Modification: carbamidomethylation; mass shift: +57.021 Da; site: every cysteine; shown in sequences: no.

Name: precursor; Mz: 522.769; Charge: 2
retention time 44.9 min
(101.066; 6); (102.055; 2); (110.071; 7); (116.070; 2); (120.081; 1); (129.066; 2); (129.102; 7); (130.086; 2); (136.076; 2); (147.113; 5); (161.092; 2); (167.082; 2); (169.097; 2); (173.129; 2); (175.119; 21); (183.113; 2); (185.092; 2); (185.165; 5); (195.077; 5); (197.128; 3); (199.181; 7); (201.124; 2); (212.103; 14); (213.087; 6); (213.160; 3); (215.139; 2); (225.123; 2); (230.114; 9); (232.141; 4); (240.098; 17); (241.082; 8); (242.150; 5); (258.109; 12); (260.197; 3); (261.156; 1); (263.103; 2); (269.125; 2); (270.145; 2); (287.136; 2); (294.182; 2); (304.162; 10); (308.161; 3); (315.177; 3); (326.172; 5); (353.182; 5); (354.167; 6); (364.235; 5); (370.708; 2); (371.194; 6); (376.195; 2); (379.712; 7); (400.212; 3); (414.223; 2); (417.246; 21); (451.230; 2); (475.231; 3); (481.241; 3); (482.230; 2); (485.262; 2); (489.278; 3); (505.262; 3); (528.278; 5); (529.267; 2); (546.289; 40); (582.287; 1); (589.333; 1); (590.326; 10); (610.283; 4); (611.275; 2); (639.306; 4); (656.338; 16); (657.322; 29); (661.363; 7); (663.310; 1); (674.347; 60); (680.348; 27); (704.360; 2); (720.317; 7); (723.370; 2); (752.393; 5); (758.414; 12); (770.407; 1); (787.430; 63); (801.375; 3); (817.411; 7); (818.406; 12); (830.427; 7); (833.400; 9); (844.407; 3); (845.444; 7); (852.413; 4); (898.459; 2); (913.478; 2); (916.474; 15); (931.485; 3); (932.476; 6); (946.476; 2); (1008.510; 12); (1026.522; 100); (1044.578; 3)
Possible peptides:
#1 QEIQELER (0.99)
Mods: none
Calculated mass: 1043.5247 Da
Explained intensity: 48%
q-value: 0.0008
Precursor neutral mass: 1043.523 Da
Order not fixed by the main ion series: none
Matched peaks: 102.055: immonium E, 175.119: y_1, 230.114: a_2, 240.098: b_2-H2O, 241.082: b_2-NH3, 242.150: int(IQ), 258.109: b_2, 287.136: y_2-NH3, 304.162: y_2, 353.182: b_3-H2O, 354.167: b_3-NH3, 371.194: b_3, 417.246: y_3, 481.241: b_4-H2O, 482.230: b_4-NH3, 528.278: y_4-H2O, 529.267: y_4-NH3, 546.289: y_4, 610.283: b_5-H2O, 656.338: y_5-H2O, 657.322: y_5-NH3, 674.347: y_5, 723.370: b_6-H2O, 770.407: y_6-NH3, 787.430: y_6, 852.413: b_7-H2O, 898.459: y_7-H2O, 916.474: y_7
Likely also present: LLNDNTNLK (2+, m/z 522.79): 147.113: y_1, 260.197: y_2, 589.333: y_5, 704.360: y_6, 818.406: y_7, 931.485: y_8

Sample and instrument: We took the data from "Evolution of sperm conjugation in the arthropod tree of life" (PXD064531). Sample conditions: organism: Cuerna striata; material: spermatostyles (pooled from several males); extract: SDS-PAGE gel slice, in-gel tryptic digest; fraction: gel slice 2. Cleavage enzyme: trypsin. The measurements were made on Orbitrap Fusion Lumos.